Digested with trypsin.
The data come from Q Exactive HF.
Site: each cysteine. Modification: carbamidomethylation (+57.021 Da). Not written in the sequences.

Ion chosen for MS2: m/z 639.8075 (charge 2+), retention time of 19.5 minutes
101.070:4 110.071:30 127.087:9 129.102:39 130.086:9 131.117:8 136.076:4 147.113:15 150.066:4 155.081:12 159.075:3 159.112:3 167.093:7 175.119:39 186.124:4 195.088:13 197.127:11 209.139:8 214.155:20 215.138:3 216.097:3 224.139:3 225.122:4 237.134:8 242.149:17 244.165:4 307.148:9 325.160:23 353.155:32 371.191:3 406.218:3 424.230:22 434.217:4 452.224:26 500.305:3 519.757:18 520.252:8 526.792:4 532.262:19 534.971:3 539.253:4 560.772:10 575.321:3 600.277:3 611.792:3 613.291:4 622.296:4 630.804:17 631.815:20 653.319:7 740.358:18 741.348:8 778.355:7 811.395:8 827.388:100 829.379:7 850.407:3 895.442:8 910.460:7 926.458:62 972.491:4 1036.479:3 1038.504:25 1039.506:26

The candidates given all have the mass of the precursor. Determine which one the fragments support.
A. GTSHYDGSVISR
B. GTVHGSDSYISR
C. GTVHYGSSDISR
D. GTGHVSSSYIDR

Pick D, GTGHVSSSYIDR. How many b and y ions does each candidate match? 3 for A, 7 for B, 3 for C and 12 for D.

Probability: 99%
Labelled peaks: 175.119 (y1), 653.319 (y5), 740.358 (y6), 827.388 (y7), 926.458 (y8), 532.262 (y9²⁺), 560.772 (y10²⁺), 159.075 (b2), 216.097 (b3), 353.155 (b4), 452.224 (b5), 539.253 (b6), 434.217 (b5-H2O), 325.160 (a4), 424.230 (a5), 630.804 (parent-H2O²⁺), 167.093 (GH-CO internal), 195.088 (GH internal), 209.139 (HV-CO internal), 237.134 (HV internal), 110.071 (Imm-H), 136.076 (Imm-Y)